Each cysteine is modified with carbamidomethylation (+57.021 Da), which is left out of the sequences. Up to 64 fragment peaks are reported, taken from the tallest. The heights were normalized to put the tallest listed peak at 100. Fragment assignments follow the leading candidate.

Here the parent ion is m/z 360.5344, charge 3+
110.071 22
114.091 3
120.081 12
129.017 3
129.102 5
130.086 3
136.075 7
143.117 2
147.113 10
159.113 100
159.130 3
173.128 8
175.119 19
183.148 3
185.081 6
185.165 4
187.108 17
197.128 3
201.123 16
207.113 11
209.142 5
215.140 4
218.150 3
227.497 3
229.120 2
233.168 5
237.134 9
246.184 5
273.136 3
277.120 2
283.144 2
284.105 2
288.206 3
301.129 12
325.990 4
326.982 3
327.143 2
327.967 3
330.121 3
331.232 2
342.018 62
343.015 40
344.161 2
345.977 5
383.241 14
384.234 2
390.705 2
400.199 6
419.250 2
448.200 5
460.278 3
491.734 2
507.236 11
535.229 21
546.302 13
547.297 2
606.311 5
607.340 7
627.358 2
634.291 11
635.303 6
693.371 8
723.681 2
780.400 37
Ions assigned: {"immonium H": 110.071, "immonium F": 120.081, "y1-H2O": 129.102, "y1-NH3": 130.086, "immonium Y": 136.075, "y1": 147.113, "a2": 173.128, "b2": 201.123, "y2": 246.184, "y3": 383.241, "y6^2": 390.705, "internal YHV": 400.199, "internal FYH": 448.200, "internal SFYH": 535.229, "y4": 546.302, "y5": 693.371, "y6": 780.400}
Rank 1: ISVSFYHVK
How sure: very strong, 99%
Runners-up: none
Modifications: none
Elemental formula: C52H78N12O13
Precursor mass error: +0.2 ppm
Intensity explained: 32%
Source protein: Eukaryotic translation initiation factor 3 subunit B (EIF3B, A7MB16)
Residues: 559-567

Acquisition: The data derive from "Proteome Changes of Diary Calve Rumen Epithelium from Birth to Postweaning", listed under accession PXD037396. Taxonomy: Bos taurus. Experimental condition: strain: Holstein; material: rumen epithelium. Proteolysis: trypsin. Fragmentation by HCD; spectra measured on Q Exactive HF.